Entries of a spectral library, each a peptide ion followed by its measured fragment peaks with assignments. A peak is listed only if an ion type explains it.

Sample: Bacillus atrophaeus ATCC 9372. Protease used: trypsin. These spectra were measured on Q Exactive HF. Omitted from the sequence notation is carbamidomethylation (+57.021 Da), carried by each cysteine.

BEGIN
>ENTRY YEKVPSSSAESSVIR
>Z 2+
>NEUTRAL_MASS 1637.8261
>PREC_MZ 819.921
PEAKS
(136.076, 2) imm. Y
(175.118, 2) y1
(228.170, 2) int. KV
(265.119, 3) a2
(293.113, 5) b2
(357.211, 3) int. EKV
(403.197, 2) b3-H2O
(421.206, 10) b3
(492.280, 4) a4
(502.265, 11) b4-H2O
(520.275, 41) b4
(560.285, 4) y11++
(561.333, 3) y5
(673.866, 3) y13++
(761.413, 1) y7
(935.468, 2) y9
(1022.498, 4) y10
(1101.541, 2) y11-H2O
(1119.562, 100) y11
(1218.625, 9) y12
(1346.732, 2) y13
END
Chance of being right: 99%

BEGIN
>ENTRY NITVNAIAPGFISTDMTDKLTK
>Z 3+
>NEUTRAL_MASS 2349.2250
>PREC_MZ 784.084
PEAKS
(173.128, 16) int. TV-CO
(183.112, 15) int. TV-H2O
(186.087, 18) int. NA
(200.139, 100) a2
(201.122, 9) int. TV
(211.107, 5) b2-NH3
(226.118, 9) int. APG
(228.134, 42) b2
(248.160, 8) y2
(285.155, 13) int. VNA
(302.149, 15) int. PGF
(311.171, 46) b3-H2O
(315.165, 12) int. TVN
(329.181, 18) b3
(370.205, 12) int. NAIA
(386.203, 22) int. TVNA
(410.239, 17) b4-H2O
(415.231, 6) int. PGFI
(489.339, 10) y4
(613.329, 7) b6
(768.398, 6) y14-H2O++
(777.396, 75) y14++
(812.916, 40) y15++
(836.454, 11) y7
(869.460, 8) y16++
(951.476, 9) y8
(961.996, 8) y18++
(1052.519, 11) y9
(1053.546, 7) y20-NH3++
(1139.558, 37) y10
(1252.639, 16) y11
(1456.726, 11) y13
(1535.786, 7) y14-H2O
(1553.787, 87) y14
(1624.821, 24) y15
END
Chance of being right: 99%

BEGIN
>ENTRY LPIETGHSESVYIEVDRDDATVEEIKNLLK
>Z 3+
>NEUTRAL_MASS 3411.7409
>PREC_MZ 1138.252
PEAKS
(242.185, 12) y2-H2O
(260.196, 12) y2
(340.185, 14) int. PIE
(373.278, 12) y3
(453.268, 15) b4
(469.312, 15) y4-H2O
(487.320, 29) y4
(554.322, 16) b5
(615.416, 11) y5
(720.403, 15) a7
(748.393, 12) b7
(822.446, 19) y14++
(1078.495, 25) b19++
(1100.550, 49) y29+++
(1132.242, 43) precursor-H2O+++
(1132.573, 100) precursor-NH3+++
(1164.527, 13) b21++
(1205.564, 11) b22-NH3++
(1214.084, 10) b22++
(1257.725, 20) y11
(1278.599, 17) b23++
(1289.663, 12) y22++
(1333.173, 11) y23++
(1343.124, 36) b24++
(1372.738, 15) y12
(1399.665, 25) b25++
(1401.690, 22) y24++
(1408.696, 11) b13-H2O
(1430.200, 17) y25++
(1480.730, 29) y26++
(1545.278, 12) y27++
(1769.855, 10) b16
END
Chance of being right: 99%

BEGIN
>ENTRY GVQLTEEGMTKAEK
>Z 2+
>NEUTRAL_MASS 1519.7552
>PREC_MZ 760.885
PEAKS
(129.102, 64) a2
(147.111, 23) y1
(157.097, 54) b2
(285.155, 88) b3
(576.327, 26) y5
(752.361, 24) precursor-NH3++
(764.391, 50) y7
(893.443, 23) y8
(1022.465, 59) y9
(1123.508, 100) y10
(1236.602, 51) y11
END
Chance of being right: 99%

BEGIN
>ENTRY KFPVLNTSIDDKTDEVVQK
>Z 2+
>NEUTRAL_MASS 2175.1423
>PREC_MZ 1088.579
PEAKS
(169.134, 8) int. PV-CO
(197.129, 14) int. PV
(228.135, 9) int. LN
(257.160, 15) y2-H2O
(258.143, 19) y2-NH3
(275.170, 28) y2
(310.211, 20) int. PVL
(344.195, 5) int. FPV
(374.238, 36) y3
(424.256, 9) int. PVLN
(444.296, 5) a4
(472.293, 11) b4
(473.305, 16) y4
(525.304, 5) int. PVLNT
(557.383, 10) a5
(585.376, 11) b5
(602.348, 22) y5
(682.393, 7) b6-NH3
(699.422, 6) b6
(717.372, 7) y6
(800.460, 9) b7
(818.429, 11) y7
(852.933, 14) y15++
(901.967, 9) b16++
(941.991, 11) y17-H2O++
(942.490, 18) b17-H2O++
(942.977, 13) b17-NH3++
(946.522, 18) y8
(950.995, 100) y17++
(1000.583, 11) b9
(1007.024, 6) b18-NH3++
(1015.523, 16) b18++
(1024.533, 23) y18++
(1061.555, 24) y9
(1079.577, 21) precursor-H2O++
(1080.064, 35) precursor-NH3++
(1115.610, 13) b10
(1176.574, 15) y10
(1230.630, 15) b11
(1289.656, 11) y11
(1358.726, 5) b12
(1376.691, 21) y12
(1477.730, 16) y13
(1574.795, 13) b14
(1591.774, 30) y14
(1704.856, 22) y15
(1802.912, 13) b16
(1901.015, 12) y17
(1901.991, 26) b17
END
Chance of being right: 99%